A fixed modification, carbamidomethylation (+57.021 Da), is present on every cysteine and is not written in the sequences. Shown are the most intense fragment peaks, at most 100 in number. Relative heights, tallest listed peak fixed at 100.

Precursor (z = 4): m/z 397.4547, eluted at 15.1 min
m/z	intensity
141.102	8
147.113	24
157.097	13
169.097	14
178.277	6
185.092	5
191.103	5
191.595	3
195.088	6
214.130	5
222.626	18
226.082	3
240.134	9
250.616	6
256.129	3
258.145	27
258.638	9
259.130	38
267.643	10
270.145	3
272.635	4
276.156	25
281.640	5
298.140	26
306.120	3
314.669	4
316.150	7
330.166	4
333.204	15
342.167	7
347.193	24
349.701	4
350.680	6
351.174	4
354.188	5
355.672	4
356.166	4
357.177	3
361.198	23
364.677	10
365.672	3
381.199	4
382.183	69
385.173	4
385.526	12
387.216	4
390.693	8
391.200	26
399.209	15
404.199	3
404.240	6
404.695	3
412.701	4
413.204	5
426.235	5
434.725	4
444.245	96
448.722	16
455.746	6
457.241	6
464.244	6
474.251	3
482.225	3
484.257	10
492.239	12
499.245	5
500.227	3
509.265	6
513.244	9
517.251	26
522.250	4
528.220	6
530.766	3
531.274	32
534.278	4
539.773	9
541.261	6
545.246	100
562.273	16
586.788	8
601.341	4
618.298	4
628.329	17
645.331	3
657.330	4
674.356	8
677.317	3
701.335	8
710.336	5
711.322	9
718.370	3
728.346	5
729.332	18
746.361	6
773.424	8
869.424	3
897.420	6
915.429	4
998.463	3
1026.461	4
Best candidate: RGFMQGHVNRQEK
Confidence: almost certain
Formula: C66H107N25O19S
Calculated monoisotopic mass: 1585.7896 Da
Observed mass: 1585.790 Da
Ions assigned: y1 147.113; b2 214.130; y2-H2O 258.145; y2-NH3 259.130; y2 276.156; a3 333.204; b3 361.198; y6++ 387.216; y7++ 455.746; a4 464.244; y8++ 484.257; b4 492.239; y9-NH3++ 539.773; y5-NH3 657.330; y5 674.356; b6 677.317; y6 773.424
Apparently also in the isolation window: QNRYPSPAEK, 3+, precursor 397.20. Ions: y3 347.193; b3 399.209; y4 444.245; y5 531.274; b4 562.273; y6 628.329; b6 746.361

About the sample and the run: Species listed for the study: Homo sapiens and Mus musculus. Conditions of this sample: genotype: JMJD5 catalytically dead mutant. Proteolytic enzyme: trypsin. Mass spectrometer: Orbitrap Fusion Lumos. Fragmentation method: HCD.